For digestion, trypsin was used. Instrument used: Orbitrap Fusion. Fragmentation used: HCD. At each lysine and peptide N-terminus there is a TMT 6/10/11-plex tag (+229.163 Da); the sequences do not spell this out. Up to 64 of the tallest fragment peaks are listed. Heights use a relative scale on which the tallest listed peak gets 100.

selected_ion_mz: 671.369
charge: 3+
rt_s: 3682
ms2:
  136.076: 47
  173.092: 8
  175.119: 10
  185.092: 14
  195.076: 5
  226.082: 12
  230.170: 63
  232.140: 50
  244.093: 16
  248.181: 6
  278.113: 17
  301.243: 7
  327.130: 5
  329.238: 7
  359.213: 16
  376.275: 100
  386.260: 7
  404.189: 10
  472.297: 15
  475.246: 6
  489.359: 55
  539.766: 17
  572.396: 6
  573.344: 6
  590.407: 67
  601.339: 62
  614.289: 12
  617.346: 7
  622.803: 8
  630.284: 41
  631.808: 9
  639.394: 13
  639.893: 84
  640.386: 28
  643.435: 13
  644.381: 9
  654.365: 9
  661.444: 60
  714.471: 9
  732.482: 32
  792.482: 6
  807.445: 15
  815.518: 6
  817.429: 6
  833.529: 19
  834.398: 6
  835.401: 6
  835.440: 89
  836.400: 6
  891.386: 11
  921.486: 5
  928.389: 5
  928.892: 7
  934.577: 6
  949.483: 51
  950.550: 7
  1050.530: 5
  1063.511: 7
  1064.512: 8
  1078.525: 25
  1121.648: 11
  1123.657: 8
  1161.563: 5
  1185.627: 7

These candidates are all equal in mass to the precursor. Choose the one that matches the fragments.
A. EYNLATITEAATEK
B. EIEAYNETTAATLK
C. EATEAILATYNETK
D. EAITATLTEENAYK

B, namely EIEAYNETTAATLK. Count the b and y ions that match: 3 for A, 13 for B, 2 for C and 3 for D.

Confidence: confident, 99%
Identified fragments:
| m/z | ion |
|---|---|
| 136.076 | imm Y |
| 173.092 | int(TA) |
| 226.082 | int(NE-H2O) |
| 230.170 | cleaved tag |
| 244.093 | int(NE) |
| 278.113 | int(YN) |
| 359.213 | b(1)+ |
| 376.275 | y(1)+ |
| 472.297 | b(2)+ |
| 489.359 | y(2)+ |
| 572.396 | y(3)-H2O+ |
| 573.344 | a(3)+ |
| 590.407 | y(3)+ |
| 601.339 | b(3)+ |
| 643.435 | y(4)-H2O+ |
| 654.365 | b(4)-H2O+ |
| 661.444 | y(4)+ |
| 714.471 | y(5)-H2O+ |
| 732.482 | y(5)+ |
| 807.445 | a(5)+ |
| 815.518 | y(6)-H2O+ |
| 817.429 | b(5)-H2O+ |
| 833.529 | y(6)+ |
| 835.440 | b(5)+ |
| 921.486 | a(6)+ |
| 934.577 | y(7)+ |
| 949.483 | b(6)+ |
| 1050.530 | a(7)+ |
| 1078.525 | b(7)+ |
| 1161.563 | b(8)-H2O+ |